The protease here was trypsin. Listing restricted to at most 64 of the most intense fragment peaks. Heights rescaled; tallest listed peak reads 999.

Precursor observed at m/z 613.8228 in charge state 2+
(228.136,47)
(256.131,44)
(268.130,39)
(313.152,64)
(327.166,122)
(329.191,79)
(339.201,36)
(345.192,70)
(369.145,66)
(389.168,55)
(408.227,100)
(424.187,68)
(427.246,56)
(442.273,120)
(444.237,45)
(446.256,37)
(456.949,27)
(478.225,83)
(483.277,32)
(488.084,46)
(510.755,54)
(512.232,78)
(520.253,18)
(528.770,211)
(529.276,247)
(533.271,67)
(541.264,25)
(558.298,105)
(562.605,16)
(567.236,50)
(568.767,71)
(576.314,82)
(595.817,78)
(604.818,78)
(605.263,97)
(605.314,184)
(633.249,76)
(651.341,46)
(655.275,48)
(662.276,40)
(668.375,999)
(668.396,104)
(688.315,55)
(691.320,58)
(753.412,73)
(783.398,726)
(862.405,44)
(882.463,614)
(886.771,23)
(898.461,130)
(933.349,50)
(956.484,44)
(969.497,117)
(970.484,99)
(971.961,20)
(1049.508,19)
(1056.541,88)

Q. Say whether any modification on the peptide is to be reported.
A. No, none to report.

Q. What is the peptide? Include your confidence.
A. GLSSVDPELGPR 99%

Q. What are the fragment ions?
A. b4-18 (327.166), y3 (329.191), internal SSVD (389.168), y4 (442.273), b5 (444.237), y10-17^2 (520.253), y10^2 (528.770), y10^2 13C (529.276), b6-18 (541.264), y11-18^2 (576.314), prec-18^2 (604.818), prec-17^2 (605.314), y6-17 (651.341), y6 (668.375), y7 (783.398), y8 (882.463), b9 (898.461), y9 (969.497), y10 (1056.541)